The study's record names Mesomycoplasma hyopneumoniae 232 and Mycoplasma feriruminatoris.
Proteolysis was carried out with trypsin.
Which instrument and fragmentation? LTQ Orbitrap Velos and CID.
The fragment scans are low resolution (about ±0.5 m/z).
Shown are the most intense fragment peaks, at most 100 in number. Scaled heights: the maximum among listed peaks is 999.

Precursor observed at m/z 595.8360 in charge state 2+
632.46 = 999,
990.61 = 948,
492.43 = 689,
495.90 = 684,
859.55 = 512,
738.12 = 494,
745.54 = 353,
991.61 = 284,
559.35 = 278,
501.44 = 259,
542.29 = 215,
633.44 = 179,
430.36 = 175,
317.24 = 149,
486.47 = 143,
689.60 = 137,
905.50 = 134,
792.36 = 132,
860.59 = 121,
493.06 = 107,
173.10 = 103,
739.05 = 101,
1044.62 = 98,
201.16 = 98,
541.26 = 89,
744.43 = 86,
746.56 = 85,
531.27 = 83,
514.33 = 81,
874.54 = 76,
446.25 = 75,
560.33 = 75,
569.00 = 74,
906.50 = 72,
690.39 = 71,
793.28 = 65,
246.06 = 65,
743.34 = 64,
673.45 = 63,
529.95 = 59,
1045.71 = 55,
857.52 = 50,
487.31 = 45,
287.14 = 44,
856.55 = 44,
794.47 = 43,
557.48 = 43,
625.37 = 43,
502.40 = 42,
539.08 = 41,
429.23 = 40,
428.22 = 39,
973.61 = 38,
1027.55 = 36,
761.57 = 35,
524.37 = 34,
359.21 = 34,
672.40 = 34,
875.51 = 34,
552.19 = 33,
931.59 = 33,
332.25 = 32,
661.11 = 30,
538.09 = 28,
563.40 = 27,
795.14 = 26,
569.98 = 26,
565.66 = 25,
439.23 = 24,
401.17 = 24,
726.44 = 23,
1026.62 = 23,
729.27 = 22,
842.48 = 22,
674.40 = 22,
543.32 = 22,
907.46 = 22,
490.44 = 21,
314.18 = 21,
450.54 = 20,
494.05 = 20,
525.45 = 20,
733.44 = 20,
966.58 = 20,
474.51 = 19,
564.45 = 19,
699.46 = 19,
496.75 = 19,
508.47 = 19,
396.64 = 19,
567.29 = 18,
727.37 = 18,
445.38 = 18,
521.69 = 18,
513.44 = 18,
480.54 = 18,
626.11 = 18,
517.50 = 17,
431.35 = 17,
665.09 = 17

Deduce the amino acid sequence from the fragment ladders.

The precursor at m/z 595.8360, charge 2+, has a neutral mass of 1189.657 Da.

y ladder, read from the C-terminal end, beginning with water plus a proton (19.018):
y? 317.24: +298.22 = an open gap
y? 430.36: +113.12 = L/I
y? 501.44: +71.08 = A
y? 632.46: +131.02 = M
y? 745.54: +113.08 = L/I
y? 859.55: +114.01 = N
y? 990.61: +131.06 = M
Spacing between the final y ion and MH+: 200.05 = a gap that fits A + E, or L/I + S, or T + V (order open)

b series from the N-terminal end, starting value H+ (1.007):
b2 201.16: +200.15 = a gap that fits A + E, or L/I + S, or T + V (order open)
b3 332.25: +131.09 = M
b4 446.25: +114.00 = N
b5 559.35: +113.10 = L/I
b6 690.39: +131.04 = M
b7 761.57: +71.18 = A
b8 874.54: +112.97 = L/I
b9 931.59: +57.05 = G
b10 1044.62: +113.03 = L/I
MH+ - H2O - last b ion: 128.03 = K/Q

Reading, N- to C-terminus: (200.15 Da)MNLMALGL(K/Q) (unresolved stretches are given as masses). Mass does not tell L from I, so L stands for either.

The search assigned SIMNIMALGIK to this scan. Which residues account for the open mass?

- SI: calculated 200.116, observed 200.15
The peptide's calculated mass is 1189.656 Da.

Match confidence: 0.99
Labelled peaks: 317.24 y3; 430.36 y4; 501.44 y5; 632.46 y6; 745.54 y7; 859.55 y8; 990.61 y9; 495.90 y9²⁺; 201.16 b2; 332.25 b3; 446.25 b4; 559.35 b5; 690.39 b6; 761.57 b7; 874.54 b8; 931.59 b9; 1044.62 b10; 973.61 y9-NH3; 314.18 b3-H2O; 428.22 b4-H2O; 429.23 b4-NH3; 541.26 b5-H2O; 542.29 b5-NH3; 672.40 b6-H2O; 673.45 b6-NH3; 743.34 b7-H2O; 744.43 b7-NH3; 856.55 b8-H2O; 857.52 b8-NH3; 1026.62 b10-H2O; 1027.55 b10-NH3; 173.10 a2; 431.35 y4 13C; 502.40 y5 13C; 543.32 b5-NH3 13C; 560.33 b5 13C; 633.44 y6 13C; 674.40 b6-NH3 13C; 746.56 y7 13C; 860.59 y8 13C; 875.51 b8 13C; 991.61 y9 13C; 1045.71 b10 13C